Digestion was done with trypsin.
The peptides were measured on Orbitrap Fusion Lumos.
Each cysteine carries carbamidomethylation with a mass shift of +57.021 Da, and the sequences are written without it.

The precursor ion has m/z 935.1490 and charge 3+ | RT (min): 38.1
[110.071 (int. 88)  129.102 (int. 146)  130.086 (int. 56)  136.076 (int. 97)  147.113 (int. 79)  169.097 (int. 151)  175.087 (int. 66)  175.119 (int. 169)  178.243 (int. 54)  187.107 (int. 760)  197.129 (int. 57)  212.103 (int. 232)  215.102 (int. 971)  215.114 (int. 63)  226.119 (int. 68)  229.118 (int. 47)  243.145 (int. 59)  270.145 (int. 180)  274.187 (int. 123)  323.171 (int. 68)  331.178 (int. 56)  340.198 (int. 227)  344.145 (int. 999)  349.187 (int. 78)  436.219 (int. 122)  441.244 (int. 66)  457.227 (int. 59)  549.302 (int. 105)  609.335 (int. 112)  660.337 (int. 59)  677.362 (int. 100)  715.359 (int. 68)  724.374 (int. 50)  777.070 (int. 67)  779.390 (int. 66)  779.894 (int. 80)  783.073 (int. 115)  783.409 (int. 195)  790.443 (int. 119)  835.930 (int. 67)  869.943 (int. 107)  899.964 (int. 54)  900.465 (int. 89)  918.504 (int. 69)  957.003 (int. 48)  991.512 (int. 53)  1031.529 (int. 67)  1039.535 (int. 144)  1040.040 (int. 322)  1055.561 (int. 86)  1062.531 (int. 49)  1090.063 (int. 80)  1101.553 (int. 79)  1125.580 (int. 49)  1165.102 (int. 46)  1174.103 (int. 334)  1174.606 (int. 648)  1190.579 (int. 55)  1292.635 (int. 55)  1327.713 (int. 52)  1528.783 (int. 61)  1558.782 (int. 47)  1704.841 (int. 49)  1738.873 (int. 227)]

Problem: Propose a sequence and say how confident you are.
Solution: DVEIPATPNKPNGGSTGLHQIQLSW[+15.9949]K
Certainty: strong, 90%

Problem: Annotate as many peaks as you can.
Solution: 110.071 is imm H, 129.102 is y1-H2O, 130.086 is y1-NH3, 147.113 is y1, 169.097 is internal PA, 187.107 is a2, 212.103 is internal PN, 215.102 is b2, 229.118 is internal VE, 243.145 is internal NK, 270.145 is internal PAT, 331.178 is y2-H2O, 340.198 is internal PNK, 344.145 is b3, 349.187 is y2, 436.219 is y3, 441.244 is internal TPNK, 457.227 is b4, 549.302 is y4, 609.335 is internal PATPNK, 660.337 is y5-NH3, 677.362 is y5, 790.443 is y6, 869.943 is y16²⁺, 918.504 is y7, 1039.535 is y19²⁺, 1040.040 is y19²⁺ iso1, 1055.561 is y8, 1090.063 is y20²⁺, 1125.580 is y21²⁺, 1165.102 is y22-H2O²⁺, 1174.103 is y22²⁺, 1174.606 is y22²⁺ iso1, 1738.873 is y16

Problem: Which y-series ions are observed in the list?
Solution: y1, y2, y3, y4, y5, y6, y7, y8, y16, y19, y20, y21 and y22.

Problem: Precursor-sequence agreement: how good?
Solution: Since the calculated m/z is 935.1506, the error works out to -1.7 ppm.